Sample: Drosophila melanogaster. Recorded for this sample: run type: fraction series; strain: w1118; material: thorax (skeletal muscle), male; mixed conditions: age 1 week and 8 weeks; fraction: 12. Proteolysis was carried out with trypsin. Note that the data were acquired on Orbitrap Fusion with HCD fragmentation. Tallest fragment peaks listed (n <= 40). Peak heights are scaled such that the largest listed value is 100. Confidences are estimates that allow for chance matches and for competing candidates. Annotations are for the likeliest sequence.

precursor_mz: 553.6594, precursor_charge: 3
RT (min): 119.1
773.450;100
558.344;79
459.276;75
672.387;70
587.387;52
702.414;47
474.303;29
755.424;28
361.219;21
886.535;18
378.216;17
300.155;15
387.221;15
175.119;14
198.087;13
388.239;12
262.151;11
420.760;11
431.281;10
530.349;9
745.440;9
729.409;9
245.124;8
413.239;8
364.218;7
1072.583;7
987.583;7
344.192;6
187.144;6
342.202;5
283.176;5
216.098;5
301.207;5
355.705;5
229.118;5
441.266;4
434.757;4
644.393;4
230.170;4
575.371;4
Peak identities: 175.119 [y(1)] | 262.151 [y(2)] | 361.219 [y(3)] | 474.303 [y(4)] | 587.387 [y(5)] | 702.414 [y(6)] | 987.583 [y(9)] | 301.207 [b(1)] | 388.239 [b(2)] | 459.276 [b(3)] | 558.344 [b(4)] | 672.387 [b(5)] | 1072.583 [b(9)] | 245.124 [y(2)-NH3] | 344.192 [y(3)-NH3] | 441.266 [b(3)-H2O] | 755.424 [b(6)-H2O] | 431.281 [a(3)] | 530.349 [a(4)] | 644.393 [a(5)] | 198.087 [int(NT-H2O)] | 216.098 [int(NT)] | 229.118 [int(DL)] | 300.155 [int(LAD)] | 342.202 [int(DLL)] | 413.239 [int(LADL)] | 230.170 [whole tag]
Rank 1: [+229.1629]-ASAVNTLADLLVSR
Reliability: 0.99
PTMs: a TMT 6/10/11-plex tag on the N-terminus
Formula: C69[13C]4H128N19[15N]O23
Calculated monoisotopic mass: 1657.9566 Da
Explained intensity: 73%
From protein: Delta-1-pyrroline-5-carboxylate synthase (P5CS, Q9VNW6)
Precursor neutral mass: 1657.956 Da
Order not shown by the fragments: T6-A8